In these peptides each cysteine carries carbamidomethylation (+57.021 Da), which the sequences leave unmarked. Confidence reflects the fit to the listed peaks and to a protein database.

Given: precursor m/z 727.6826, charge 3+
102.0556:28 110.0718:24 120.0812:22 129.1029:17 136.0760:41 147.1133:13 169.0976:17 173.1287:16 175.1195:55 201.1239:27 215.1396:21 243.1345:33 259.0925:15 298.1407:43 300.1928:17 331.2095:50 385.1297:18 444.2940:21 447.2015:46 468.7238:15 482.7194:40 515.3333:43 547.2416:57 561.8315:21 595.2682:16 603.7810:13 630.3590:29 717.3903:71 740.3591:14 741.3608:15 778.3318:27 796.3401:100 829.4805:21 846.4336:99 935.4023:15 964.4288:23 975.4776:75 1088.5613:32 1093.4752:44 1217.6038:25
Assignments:
796.34 b7
846.43 y8
975.48 y9
717.39 y7
547.24 b10++
175.12 y1
331.21 y3
447.20 b8++
1093.48 b10
515.33 y5
298.14 b5++
482.72 b9++
243.13 internal-EL
1088.56 y10
630.36 y6
102.06 E immonium
778.33 b7-H2O
201.12 internal-LS
1217.60 y11
110.07 H immonium
964.43 b9
215.14 internal-EL-CO
444.29 y4
385.13 b3
169.10 internal-PA
173.13 internal-LS-CO
595.27 b5
741.36 y14-H2O++
259.09 internal-EE
603.78 b11++
Best hit: CSHPLSNPAELEESDALGVR - 99%
Modified residues: only the fixed ones | Chemical formula: C90H145N27O34S | Matched intensity: 85% | Cleavages seen: 14 of 19 | Protein match: Isopentenyl-diphosphate Delta-isomerase 1 (IDI1, Q13907) | Organism: Homo sapiens | Residues whose order the peaks leave open: C1-H3, P4-L5, S6-N7, G18-V19

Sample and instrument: Origin (species): Homo sapiens. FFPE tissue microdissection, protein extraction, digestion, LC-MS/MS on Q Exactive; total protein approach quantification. Conditions of this sample: material: colorectal tissue, microdissected cells (FFPE); clinical group: adenoma. Dissociation method: HCD.